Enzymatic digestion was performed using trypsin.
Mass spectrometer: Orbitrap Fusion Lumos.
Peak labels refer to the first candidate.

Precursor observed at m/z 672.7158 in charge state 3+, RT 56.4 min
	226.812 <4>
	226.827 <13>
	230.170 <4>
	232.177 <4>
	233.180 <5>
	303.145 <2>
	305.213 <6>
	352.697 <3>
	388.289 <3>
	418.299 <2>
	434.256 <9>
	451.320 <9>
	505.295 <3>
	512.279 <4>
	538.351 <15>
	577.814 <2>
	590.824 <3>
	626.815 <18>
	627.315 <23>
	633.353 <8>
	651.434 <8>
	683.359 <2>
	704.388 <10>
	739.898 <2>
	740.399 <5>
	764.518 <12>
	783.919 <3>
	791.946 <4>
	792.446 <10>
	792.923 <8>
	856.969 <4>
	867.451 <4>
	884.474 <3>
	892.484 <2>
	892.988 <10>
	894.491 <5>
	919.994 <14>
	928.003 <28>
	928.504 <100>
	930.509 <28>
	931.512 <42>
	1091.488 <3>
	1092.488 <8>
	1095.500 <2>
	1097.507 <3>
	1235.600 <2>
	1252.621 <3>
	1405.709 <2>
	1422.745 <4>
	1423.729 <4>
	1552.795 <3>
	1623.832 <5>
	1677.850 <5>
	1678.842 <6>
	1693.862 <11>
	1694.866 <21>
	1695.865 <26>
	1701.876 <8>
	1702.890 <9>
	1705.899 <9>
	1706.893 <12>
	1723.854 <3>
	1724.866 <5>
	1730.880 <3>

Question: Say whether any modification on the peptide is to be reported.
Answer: Yes (a TMTpro tag on the N-terminus and a TMTpro tag on K12).

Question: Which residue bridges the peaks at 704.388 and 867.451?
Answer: The separation is 163.063, consistent with tyrosine (Y) at residue mass 163.063.

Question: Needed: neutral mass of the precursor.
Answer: 2015.126 Da, obtained as 3 × (m/z − 1.00728).

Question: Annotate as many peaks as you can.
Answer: y(1) +K(tmtpro) (451.320); y(2) +S (538.351); y(3) +L (651.434); y(4) +L (764.518); y(11)²⁺ (791.946); b(1) +(tmtpro)-E (434.256); b(2) +A (505.295); b(3) +Q (633.353); b(4) +A (704.388); b(5) +Y (867.451); b(6)²⁺ +R (512.279); b(8) +ND (1252.621); b(8)²⁺ (626.815); b(9)²⁺ +L (683.359); b(10)²⁺ +L (739.898); b(8)-NH3 (1235.600); cleaved tag (305.213); b(8)²⁺ isotope (627.315)

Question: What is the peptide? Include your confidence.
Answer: (tmtpro)-EAQAYRNDLLSK(tmtpro)
Estimated probability: 0.99

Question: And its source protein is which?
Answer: A rare lipoprotein A (rlpA, Q6MI39), residues 250 to 261.

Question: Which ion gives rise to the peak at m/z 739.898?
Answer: The ion observed at m/z 739.898 is b(10)²⁺. It represents the first 10 residues (EAQAYRNDLL), charge 2+.